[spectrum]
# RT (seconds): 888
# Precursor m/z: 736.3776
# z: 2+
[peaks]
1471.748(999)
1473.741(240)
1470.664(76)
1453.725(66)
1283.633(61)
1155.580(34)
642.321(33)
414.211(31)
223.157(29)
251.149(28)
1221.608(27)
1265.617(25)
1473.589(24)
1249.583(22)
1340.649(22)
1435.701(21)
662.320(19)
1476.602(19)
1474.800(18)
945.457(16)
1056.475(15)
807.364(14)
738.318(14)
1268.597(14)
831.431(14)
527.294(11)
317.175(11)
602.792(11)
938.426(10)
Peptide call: HIYLDDKGNVQGL
Probability: 99%
Theoretical neutral mass: 1470.7467 Da
Precursor mass error: -4.1 ppm
Bonds covered: 7 of 12
Organism: Akkermansia muciniphila
Annotated peaks:
a2 223.157
b2 251.149
b3 414.211
b4 527.294
y11-NH3 2+ 602.792
b5 642.321
b12-NH3 2+ 662.320
y9 945.457
b10 1155.580
y11 1221.608
b11-H2O 1265.617
b11 1283.633
b12 1340.649
prec 1471.748

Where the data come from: Sample origin: Akkermansia muciniphila ATCC BAA-835. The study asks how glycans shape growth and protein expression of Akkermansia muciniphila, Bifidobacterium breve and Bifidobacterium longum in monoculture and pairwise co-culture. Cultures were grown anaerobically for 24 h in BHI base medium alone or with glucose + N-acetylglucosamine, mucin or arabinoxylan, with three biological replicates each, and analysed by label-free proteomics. Cell pellets lysed in 8 M urea, reduced, FASP alkylation and trypsin digestion, C18 ZipTip desalting; nanoElute C18 (25 cm Aurora) separation on a timsTOF Pro in positive DDA-PASEF mode; spectral counting (NSAF) quantification. Conditions of this sample: strain: ATCC BAA-835; treatment: monoculture; medium: BHI base medium; material: cell pellet; time: 24 h. The peptides result from digestion with trypsin. Recorded on timsTOF Pro.